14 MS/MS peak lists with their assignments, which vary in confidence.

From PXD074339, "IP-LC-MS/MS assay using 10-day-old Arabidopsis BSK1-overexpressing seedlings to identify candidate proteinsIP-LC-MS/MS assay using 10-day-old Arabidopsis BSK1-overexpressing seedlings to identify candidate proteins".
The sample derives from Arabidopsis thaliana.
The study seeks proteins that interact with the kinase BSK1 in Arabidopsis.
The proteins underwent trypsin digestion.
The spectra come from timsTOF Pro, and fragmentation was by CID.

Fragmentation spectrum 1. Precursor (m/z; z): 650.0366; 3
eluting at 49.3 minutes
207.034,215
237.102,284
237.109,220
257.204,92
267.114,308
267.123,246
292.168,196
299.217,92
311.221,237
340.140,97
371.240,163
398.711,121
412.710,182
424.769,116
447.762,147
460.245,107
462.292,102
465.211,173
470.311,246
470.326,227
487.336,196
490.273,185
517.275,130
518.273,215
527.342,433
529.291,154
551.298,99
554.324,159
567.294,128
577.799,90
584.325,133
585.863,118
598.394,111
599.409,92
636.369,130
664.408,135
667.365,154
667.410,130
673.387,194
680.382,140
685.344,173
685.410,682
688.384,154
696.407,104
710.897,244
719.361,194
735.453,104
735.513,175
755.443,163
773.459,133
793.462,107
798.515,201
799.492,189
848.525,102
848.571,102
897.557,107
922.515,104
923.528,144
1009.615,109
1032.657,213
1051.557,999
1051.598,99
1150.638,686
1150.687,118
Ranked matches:
1. IERSPPIEEVISAGVVPR [90%]
Monoisotopic mass: 1947.0789 Da
Backbone bonds with an ion: 10 of 17
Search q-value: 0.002
From protein: Importin subunit alpha-1 (IMPA1, Q96321)
Position in protein: 102-119
Taxon: Arabidopsis thaliana
Order not fixed by the main ion series: I1-P5, S12-A13, V16-R18
Peak assignments:
371.240 → y3
470.311 → y4
527.342 → y5
685.410 → y7
897.557 → y9
292.168 → b5++
680.382 → b6
793.462 → b7
922.515 → b8
1051.557 → b9
1150.638 → b10
667.410 → y7-H2O
517.275 → b9-H2O++
567.294 → b10-NH3++
667.365 → b12-NH3++

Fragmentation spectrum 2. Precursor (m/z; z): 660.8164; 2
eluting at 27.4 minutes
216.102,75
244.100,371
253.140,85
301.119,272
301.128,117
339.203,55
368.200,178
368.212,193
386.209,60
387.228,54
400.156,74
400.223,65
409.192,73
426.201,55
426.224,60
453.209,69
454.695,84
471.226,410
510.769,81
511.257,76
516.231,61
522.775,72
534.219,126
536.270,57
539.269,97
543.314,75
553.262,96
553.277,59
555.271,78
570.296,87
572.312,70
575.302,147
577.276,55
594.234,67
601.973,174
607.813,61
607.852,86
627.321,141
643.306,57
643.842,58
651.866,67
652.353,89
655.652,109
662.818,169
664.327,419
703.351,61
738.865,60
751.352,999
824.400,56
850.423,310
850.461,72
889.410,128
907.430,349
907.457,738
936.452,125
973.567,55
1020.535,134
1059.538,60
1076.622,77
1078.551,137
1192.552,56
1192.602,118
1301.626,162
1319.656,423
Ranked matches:
1. (cam)-ADGLGVSSC(cam)IER [80%]
2. AD(cam)GLGVSSC(cam)IER [5%]
Positional isomers that this scan does not fully resolve.
Peak assignments for the leading candidate:
577.276 → y4
664.327 → y5
751.352 → y6
850.423 → y7
907.430 → y8
1020.535 → y9
510.769 → y9++
539.269 → y10++
1192.552 → y11
244.100 → b2
301.119 → b3
471.226 → b5
570.296 → b6
400.223 → y3-NH3
1059.538 → y10-H2O
453.209 → b5-H2O
216.102 → a2

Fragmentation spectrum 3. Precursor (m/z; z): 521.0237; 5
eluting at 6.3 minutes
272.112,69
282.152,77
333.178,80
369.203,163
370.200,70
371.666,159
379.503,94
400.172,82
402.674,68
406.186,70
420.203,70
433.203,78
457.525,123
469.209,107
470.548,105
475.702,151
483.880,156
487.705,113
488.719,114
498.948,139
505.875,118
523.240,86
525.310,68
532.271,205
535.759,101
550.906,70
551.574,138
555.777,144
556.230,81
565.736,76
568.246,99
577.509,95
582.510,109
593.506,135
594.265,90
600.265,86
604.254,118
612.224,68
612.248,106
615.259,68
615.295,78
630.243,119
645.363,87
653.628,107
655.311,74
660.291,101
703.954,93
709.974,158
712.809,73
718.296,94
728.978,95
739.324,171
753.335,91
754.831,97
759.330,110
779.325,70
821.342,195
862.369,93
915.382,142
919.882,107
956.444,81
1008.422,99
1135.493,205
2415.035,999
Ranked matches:
1. (cam)-SVC(cam)KEHYHHAC(cam)KGEC(cam)EYHGR [15%]
2. SVC(cam)KEHYHH(cam)AC(cam)KGEC(cam)EYHGR [5%]
3. SVC(cam)KEHYH(cam)HAC(cam)KGEC(cam)EYHGR [5%]
4. SVC(cam)KEH(cam)YHHAC(cam)KGEC(cam)EYHGR [5%]
5. another sequence or form [70%]
Positional isomers that this scan does not fully resolve.
Peak assignments for the leading candidate:
369.203 → y3
532.271 → y4
821.342 → y6
475.702 → y7++
1135.493 → y9
568.246 → y9++
594.265 → b14+++

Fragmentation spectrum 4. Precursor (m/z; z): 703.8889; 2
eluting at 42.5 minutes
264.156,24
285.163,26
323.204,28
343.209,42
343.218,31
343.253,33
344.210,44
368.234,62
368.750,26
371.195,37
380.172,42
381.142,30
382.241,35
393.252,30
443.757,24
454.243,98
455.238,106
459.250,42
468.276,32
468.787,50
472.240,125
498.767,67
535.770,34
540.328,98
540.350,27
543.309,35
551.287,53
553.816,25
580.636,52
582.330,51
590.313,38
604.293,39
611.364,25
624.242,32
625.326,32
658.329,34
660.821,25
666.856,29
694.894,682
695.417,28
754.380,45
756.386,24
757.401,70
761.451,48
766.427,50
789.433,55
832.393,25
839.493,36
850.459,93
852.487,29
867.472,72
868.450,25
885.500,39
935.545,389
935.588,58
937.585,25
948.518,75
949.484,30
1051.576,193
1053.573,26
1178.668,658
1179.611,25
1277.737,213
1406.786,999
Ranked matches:
1. EVKDPNAIFVFK [98%]
Monoisotopic mass: 1405.7606 Da
Backbone bonds with an ion: 6 of 11
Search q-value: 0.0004
Order not fixed by the main ion series: K3-D4, P5-A7, V10-K12
Peak assignments:
393.252 → y3
540.328 → y4
935.545 → y8
468.276 → y8++
1178.668 → y10
1277.737 → y11
472.240 → b4
754.380 → b7
867.472 → b8
551.287 → b5-H2O
498.767 → b9-H2O++
694.894 → prec-H2O++
1406.786 → prec

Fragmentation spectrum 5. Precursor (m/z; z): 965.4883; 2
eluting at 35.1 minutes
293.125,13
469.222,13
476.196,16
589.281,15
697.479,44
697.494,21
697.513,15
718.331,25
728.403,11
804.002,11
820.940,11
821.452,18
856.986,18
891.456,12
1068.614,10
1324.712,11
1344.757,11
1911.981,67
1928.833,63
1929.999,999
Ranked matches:
1. MSAGELESGNAGEPAKLIR [60%]
2. another sequence or form [40%]
Peak assignments:
697.479 → y6
1068.614 → y10
820.940 → y16++
891.456 → y18-NH3++

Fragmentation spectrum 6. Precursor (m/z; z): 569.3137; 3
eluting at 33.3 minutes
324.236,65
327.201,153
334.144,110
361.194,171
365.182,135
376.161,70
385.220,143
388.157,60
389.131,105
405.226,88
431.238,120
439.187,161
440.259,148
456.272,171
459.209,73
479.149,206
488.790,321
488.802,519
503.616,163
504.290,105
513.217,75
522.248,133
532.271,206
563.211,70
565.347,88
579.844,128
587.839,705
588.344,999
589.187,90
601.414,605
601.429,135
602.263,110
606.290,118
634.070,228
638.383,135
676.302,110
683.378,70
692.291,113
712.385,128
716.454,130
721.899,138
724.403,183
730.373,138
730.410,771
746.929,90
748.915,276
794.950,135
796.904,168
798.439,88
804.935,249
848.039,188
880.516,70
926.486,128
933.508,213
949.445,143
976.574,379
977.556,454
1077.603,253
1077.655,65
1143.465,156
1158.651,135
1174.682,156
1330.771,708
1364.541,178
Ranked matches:
1. VFEGVPTPYDK(cam)IKR [45%]
2. VFEGVPTPYDKIK(cam)R [30%]
3. another sequence or form [25%]
Positional isomers that this scan does not fully resolve.
Peak assignments for the leading candidate:
601.414 → y4
716.454 → y5
440.259 → y6++
976.574 → y7
488.790 → y7++
1077.603 → y8
1174.682 → y9
587.839 → y9++
1330.771 → y11
730.410 → y12++
532.271 → b5
730.373 → b7
721.899 → y12-NH3++
794.950 → y13-H2O++
712.385 → b7-H2O
504.290 → a5
334.144 → int. FEG
588.344 → y9++ 13C

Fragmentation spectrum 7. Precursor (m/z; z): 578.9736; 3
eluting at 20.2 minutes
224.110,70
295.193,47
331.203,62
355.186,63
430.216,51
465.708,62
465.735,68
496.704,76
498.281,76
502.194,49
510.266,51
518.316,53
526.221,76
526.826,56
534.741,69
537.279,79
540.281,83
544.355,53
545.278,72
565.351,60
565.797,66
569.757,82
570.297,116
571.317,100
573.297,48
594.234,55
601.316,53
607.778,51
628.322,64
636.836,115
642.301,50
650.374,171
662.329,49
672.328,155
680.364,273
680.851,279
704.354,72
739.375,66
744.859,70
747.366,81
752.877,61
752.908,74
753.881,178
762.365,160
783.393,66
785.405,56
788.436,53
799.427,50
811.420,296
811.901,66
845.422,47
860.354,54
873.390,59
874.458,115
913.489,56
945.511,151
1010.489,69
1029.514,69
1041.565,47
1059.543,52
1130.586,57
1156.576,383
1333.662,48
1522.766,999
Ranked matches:
1. LVYSAAANASHNK(cam)GFK [65%]
2. LVYSAAANASHNKGFK(cam) [5%]
3. another sequence or form [30%]
Positional isomers that this scan does not fully resolve.
Peak assignments for the leading candidate:
650.374 → y5
874.458 → y7
945.511 → y8
1059.543 → y9
1130.586 → y10
565.797 → y10++
601.316 → y11++
636.836 → y12++
1522.766 → y14
811.420 → y15++
518.316 → y4-H2O
628.322 → y12-NH3++
752.877 → y14-H2O++
573.297 → prec-NH3+++

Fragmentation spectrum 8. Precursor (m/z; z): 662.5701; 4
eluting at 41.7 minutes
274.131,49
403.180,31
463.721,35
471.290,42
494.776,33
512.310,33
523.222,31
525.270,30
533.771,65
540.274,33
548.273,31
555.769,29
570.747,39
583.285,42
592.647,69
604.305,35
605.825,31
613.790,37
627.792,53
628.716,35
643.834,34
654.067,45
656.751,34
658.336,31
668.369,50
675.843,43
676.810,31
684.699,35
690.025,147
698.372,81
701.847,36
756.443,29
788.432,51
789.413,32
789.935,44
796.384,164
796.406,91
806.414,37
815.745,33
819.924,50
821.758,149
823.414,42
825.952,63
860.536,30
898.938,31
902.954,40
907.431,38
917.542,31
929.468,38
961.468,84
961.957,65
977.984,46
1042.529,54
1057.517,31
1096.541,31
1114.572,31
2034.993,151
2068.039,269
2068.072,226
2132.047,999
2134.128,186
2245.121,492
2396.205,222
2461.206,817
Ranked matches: no peptide assigned

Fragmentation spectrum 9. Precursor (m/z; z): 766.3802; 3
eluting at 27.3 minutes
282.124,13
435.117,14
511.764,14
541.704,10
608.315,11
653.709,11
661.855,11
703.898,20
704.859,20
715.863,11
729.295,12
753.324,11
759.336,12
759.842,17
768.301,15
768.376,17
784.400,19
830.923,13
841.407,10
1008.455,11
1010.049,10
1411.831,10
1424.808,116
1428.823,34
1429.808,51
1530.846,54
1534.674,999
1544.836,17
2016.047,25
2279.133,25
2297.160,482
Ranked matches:
1. (cam)-SHENIDDPARADVYKPSLGR [25%]
2. SH(cam)ENIDDPARADVYKPSLGR [15%]
3. another sequence or form [60%]
Positional isomers that this scan does not fully resolve.
Peak assignments for the leading candidate:
1429.808 → y13
1544.836 → y14
2016.047 → y18
282.124 → b2
753.324 → b6
2297.160 → prec

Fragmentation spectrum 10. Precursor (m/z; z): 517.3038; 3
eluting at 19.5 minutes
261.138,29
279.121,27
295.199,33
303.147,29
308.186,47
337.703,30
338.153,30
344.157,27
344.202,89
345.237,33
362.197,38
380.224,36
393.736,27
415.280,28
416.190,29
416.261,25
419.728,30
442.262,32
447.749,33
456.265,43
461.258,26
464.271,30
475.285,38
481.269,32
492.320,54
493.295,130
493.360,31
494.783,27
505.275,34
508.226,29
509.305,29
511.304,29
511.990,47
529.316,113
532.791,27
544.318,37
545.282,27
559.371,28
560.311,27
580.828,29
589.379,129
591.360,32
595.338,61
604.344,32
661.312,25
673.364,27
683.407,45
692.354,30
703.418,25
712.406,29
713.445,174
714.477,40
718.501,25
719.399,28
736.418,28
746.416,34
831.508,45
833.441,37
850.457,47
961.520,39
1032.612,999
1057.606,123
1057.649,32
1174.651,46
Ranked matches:
1. GKGHLPENKPFVVK [70%]
2. another sequence or form [30%]
Peak assignments:
492.320 → y4
589.379 → y5
831.508 → y7
416.261 → y7++
1057.606 → y9
529.316 → y9++
493.295 → b5
719.399 → b7
833.441 → b8
961.520 → b9
481.269 → b9++
362.197 → b4-H2O
475.285 → b5-H2O
511.304 → prec-H2O+++
344.202 → int. PFV

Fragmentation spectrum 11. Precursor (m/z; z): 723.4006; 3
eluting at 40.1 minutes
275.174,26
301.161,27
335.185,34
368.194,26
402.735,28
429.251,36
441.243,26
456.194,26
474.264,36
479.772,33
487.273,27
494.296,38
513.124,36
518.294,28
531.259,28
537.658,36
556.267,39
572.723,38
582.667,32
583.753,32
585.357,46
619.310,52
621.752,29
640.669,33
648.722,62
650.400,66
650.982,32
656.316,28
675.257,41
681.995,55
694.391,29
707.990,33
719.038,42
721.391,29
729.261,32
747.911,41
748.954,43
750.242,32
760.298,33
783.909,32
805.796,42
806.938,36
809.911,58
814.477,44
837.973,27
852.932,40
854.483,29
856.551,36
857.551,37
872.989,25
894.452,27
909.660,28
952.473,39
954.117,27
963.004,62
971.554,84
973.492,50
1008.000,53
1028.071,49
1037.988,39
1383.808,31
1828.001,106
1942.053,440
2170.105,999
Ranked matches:
1. IINSDEIQSVVNPIKK(cam)DAK [15%]
2. IINSDEIQSVVNPIKKDAK(cam) [15%]
3. IINSDEIQSVVNPIKKD(cam)AK [5%]
4. another sequence or form [65%]
Positional isomers that this scan does not fully resolve.
Peak assignments for the leading candidate:
518.294 → y4
1383.808 → y12
748.954 → y13++
1828.001 → y16
1942.053 → y17
1028.071 → y18++
963.004 → y17-NH3++

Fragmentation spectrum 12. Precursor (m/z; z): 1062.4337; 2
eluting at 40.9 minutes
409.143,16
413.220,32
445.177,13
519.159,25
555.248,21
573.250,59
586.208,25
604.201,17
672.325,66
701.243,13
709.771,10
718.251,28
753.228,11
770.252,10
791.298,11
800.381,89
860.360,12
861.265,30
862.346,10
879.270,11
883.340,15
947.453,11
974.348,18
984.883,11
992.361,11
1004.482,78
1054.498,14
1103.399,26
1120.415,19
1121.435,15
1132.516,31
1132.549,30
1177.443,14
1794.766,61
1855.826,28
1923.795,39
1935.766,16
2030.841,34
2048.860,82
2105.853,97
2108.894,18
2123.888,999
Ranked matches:
1. EAENC(cam)DC(cam)LQGFQVC(cam)HSLG [99%]
Monoisotopic mass: 2122.8507 Da
Backbone bonds with an ion: 13 of 17
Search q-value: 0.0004
Order not fixed by the main ion series: E1-A2, N4-C5, D6-C7, H15-S16
Peak assignments:
413.220 → y4
573.250 → y5
672.325 → y6
800.381 → y7
947.453 → y8
1004.482 → y9
1132.516 → y10
1794.766 → y15
1923.795 → y16
604.201 → b5
879.270 → b7
992.361 → b8
1120.415 → b9
1177.443 → b10
1935.766 → b16
2048.860 → b17
555.248 → y5-H2O
586.208 → b5-H2O
861.265 → b7-H2O
974.348 → b8-H2O
1103.399 → b9-NH3
2030.841 → b17-H2O
2123.888 → prec
519.159 → int. ENC(cam)D

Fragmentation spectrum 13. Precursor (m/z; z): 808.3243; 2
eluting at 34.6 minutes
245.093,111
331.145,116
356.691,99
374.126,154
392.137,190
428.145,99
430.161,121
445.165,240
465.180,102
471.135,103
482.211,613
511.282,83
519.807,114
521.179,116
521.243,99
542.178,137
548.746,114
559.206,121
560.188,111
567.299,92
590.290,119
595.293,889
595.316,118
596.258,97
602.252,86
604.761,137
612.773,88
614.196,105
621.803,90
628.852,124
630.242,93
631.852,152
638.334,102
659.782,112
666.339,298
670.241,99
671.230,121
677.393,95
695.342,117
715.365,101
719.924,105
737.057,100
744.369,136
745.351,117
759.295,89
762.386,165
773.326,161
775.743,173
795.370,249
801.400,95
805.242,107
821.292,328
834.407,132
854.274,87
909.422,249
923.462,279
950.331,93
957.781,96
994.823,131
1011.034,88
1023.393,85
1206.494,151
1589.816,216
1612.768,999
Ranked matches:
1. (cam)-YFNIAENEGEEED [75%]
2. another sequence or form [25%]
Peak assignments:
392.137 → y3
521.179 → y4
821.292 → y7
950.331 → y8
482.211 → b3
595.293 → b4
666.339 → b5
795.370 → b6
909.422 → b7
374.126 → y3-H2O
560.188 → y5-H2O
465.180 → b3-NH3
567.299 → a4
638.334 → a5
430.161 → int. ENEG
445.165 → int. EGEE

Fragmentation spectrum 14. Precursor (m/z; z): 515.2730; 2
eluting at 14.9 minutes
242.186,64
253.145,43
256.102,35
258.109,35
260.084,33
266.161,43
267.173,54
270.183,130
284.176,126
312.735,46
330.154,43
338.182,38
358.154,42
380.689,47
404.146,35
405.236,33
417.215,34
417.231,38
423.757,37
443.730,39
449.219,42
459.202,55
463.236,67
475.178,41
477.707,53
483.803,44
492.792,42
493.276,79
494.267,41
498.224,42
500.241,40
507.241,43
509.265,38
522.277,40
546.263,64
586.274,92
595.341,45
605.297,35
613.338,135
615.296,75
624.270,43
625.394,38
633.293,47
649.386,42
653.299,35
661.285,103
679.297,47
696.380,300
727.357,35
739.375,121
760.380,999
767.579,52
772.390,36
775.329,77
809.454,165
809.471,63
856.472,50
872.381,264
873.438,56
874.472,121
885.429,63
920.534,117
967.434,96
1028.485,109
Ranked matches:
1. (cam)-VLM(ox)ESIHK [75%]
2. another sequence or form [25%]
Peak assignments:
284.176 → y2
613.338 → y5
760.380 → y6
380.689 → y6++
873.438 → y7
270.183 → b2
417.215 → b3
546.263 → b4
633.293 → b5
266.161 → y2-H2O
809.454 → y7-CH4SO
615.296 → b5-H2O
242.186 → a2
605.297 → a5
338.182 → int. SIH